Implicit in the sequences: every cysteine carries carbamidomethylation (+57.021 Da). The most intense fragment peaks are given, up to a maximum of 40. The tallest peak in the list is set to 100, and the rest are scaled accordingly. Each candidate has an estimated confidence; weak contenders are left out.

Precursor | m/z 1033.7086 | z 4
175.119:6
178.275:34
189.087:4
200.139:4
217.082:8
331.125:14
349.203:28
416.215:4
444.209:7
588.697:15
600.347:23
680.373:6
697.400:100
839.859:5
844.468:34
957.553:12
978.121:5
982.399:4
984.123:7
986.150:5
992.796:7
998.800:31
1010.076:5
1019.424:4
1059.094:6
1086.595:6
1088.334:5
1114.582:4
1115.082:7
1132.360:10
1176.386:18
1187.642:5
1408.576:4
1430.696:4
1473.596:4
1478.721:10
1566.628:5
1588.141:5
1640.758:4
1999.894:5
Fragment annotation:
y1 175.12
a2 189.09
b2 217.08
b3 331.13
y6^2 349.20
a4 416.22
b4 444.21
y5 600.35
y6-NH3 680.37
y6 697.40
y7 844.47
y8 957.55
y26^3 986.15
y9 1086.60
y19^2 1114.58
y19^2+i 1115.08
b10 1176.39
y10 1187.64
b25^2 1408.58
y26^2 1478.72
b28^2 1588.14
Interpretation: SENLMDTTMDPPSSMNDALREVVEDETELFPPNLTR with a calcium ion in place of two protons (+37.947 Da); the site is not settled
Confidence in the match: 40%
Other possibilities: none

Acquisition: Species: Saccharomyces cerevisiae. The sample: run type: fraction series; material: purified MCM2-7 double hexamer-Sld3/Sld7 protein complex; treatment: BS3 crosslinking; dose: 5 mM BS3; extract: tryptic peptides, size exclusion enriched crosslinked peptides; fraction: SEC fraction 5. Enzyme: trypsin. The instrument used was Orbitrap Fusion Lumos.